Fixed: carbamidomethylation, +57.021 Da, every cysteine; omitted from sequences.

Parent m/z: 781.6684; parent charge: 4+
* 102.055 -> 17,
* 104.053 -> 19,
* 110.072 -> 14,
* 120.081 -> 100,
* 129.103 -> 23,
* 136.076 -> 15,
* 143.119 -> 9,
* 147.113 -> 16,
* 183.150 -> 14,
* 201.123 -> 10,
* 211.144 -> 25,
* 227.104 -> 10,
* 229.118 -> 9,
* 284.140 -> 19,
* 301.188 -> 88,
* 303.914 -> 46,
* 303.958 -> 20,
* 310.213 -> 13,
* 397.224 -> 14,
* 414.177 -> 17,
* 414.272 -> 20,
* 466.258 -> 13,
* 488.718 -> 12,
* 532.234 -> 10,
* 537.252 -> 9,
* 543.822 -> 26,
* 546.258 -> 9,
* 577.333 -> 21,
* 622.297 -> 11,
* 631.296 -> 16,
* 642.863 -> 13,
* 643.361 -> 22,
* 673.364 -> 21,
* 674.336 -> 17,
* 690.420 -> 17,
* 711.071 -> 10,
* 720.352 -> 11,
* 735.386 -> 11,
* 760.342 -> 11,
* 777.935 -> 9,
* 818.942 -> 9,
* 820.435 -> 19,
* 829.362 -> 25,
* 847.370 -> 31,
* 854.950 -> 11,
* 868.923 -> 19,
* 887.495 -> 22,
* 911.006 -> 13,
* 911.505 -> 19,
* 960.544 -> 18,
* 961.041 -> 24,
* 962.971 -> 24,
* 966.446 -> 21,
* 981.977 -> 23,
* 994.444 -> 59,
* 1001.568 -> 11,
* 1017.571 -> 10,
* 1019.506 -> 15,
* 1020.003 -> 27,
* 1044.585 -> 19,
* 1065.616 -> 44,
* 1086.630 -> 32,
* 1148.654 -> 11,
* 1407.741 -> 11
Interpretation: GRGCTVESFPLVIAGEHNIPWLLYLPGK
Conf.: 99%
Chemical formula: C145H223N37O38S | Theoretical neutral mass: 3122.6375 Da | Source protein: Gamma-glutamylaminecyclotransferase (Ggact, Q923B0) | Order taken from the database: G1-T5, I13-A14, G15-N18, P20-L22, P26-G27
Identified fragments: 147.113 y_1, 301.188 y_3, 414.272 y_4, 577.333 y_5, 690.420 y_6, 1086.630 y_9, 543.822 y_9++, 818.942 y_14++, 911.006 y_16++, 960.544 y_17++, 1065.616 y_19++, 532.234 b_5, 631.296 b_6, 760.342 b_7, 847.370 b_8, 994.444 b_9, 546.258 b_10++, 962.971 b_18++, 1019.506 b_19++, 129.103 y_1-H2O, 829.362 b_8-H2O, 488.718 b_9-H2O++, 537.252 b_10-H2O++, 735.386 b_14-H2O++, 966.446 a_9, 183.150 PL-CO internal, 201.123 TV internal, 211.144 PL internal, 229.118 VE internal, 284.140 PW internal, 310.213 PLV internal, 397.224 IPW internal, 102.055 immonium E, 110.072 immonium H, 120.081 immonium F, 136.076 immonium Y, 911.505 y_16++ iso1, 961.041 y_17++ iso1, 1020.003 b_19++ iso1

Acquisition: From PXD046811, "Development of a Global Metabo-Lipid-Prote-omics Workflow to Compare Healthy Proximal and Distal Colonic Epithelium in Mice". Origin (species): Mus musculus. Experimental condition: genotype: wild type; health: healthy. The digesting enzyme was trypsin. Acquisition: HCD on Q Exactive HF-X.